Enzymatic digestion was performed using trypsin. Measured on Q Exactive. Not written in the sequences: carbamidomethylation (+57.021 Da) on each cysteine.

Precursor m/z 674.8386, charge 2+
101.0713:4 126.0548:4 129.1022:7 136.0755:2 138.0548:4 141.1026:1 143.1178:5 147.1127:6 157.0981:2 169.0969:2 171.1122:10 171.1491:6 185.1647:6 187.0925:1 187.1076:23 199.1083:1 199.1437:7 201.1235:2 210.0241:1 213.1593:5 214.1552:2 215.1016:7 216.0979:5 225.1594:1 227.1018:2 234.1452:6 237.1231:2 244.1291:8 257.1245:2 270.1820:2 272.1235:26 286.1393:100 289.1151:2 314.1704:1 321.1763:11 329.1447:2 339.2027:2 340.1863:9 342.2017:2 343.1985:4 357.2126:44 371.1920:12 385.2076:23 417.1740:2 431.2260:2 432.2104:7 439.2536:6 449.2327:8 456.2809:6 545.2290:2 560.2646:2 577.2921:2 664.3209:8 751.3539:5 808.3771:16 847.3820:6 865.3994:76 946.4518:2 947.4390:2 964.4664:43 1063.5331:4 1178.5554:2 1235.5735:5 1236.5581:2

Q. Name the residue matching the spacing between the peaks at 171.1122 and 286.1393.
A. Observed difference: 115.0271. Matching residue: aspartate (D). Residue mass: 115.0269.

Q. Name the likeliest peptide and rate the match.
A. IGDVVGGSSQQSSK [0.99]

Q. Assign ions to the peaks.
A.
* 286.1393 = b3+
* 865.3994 = y9+
* 357.2126 = a4+
* 964.4664 = y10+
* 272.1235 = internal GDV
* 187.1076 = internal DV-CO
* 385.2076 = b4+
* 808.3771 = y8+
* 371.1920 = internal GDVV
* 321.1763 = y3+
* 171.1122 = b2+
* 449.2327 = y4+
* 664.3209 = y6+
* 199.1437 = internal VV
* 432.2104 = y4-NH3+
* 129.1022 = y1-H2O+
* 215.1016 = internal DV
* 147.1127 = y1+
* 171.1491 = internal VV-CO
* 847.3820 = y9-H2O+
* 234.1452 = y2+
* 751.3539 = y7+
* 1235.5735 = y13+
* 143.1178 = a2+
* 216.0979 = internal SQ
* 101.0713 = Imm-Q
* 1063.5331 = y11+
* 946.4518 = y10-H2O+
* 431.2260 = y4-H2O+
* 577.2921 = y5+
* 560.2646 = y5-NH3+
* 257.1245 = internal QQ
* 157.0981 = internal VG
* 289.1151 = internal GGSS
* 947.4390 = y10-NH3+
* 1178.5554 = y12+
* 314.1704 = internal DVV